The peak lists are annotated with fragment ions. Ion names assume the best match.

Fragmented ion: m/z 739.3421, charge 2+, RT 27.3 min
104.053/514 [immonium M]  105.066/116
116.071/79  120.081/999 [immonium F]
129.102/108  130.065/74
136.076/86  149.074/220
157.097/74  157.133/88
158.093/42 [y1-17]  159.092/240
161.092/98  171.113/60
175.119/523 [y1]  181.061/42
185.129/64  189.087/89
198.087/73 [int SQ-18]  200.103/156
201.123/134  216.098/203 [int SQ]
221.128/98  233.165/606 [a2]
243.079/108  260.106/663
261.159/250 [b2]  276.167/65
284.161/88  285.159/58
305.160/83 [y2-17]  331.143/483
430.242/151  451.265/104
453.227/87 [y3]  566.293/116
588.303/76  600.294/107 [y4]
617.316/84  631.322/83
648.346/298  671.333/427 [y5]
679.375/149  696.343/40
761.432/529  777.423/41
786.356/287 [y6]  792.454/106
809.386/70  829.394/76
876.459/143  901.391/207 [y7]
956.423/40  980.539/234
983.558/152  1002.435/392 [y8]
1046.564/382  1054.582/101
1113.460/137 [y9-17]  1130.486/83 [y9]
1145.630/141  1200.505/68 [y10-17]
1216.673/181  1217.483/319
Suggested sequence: LFSQTDDAFMFR
Est. probability: 99%
Chemical formula: C67H96N16O20S
Calculated monoisotopic mass: 1476.6708 Da
Backbone bonds with an ion: 9 of 11
Order not shown by the fragments: L1-F2, M10-F11
Another precursor seems to contribute: MQAVGLDLPFQTR (2+, m/z 738.39): b2 260.106, y2 276.167, b3 331.143, y5 648.346, y6 761.432, y7 876.459, y9 1046.564, y10 1145.630, y11 1216.673

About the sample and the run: Proteins were digested with trypsin. Fragmentation type: HCD.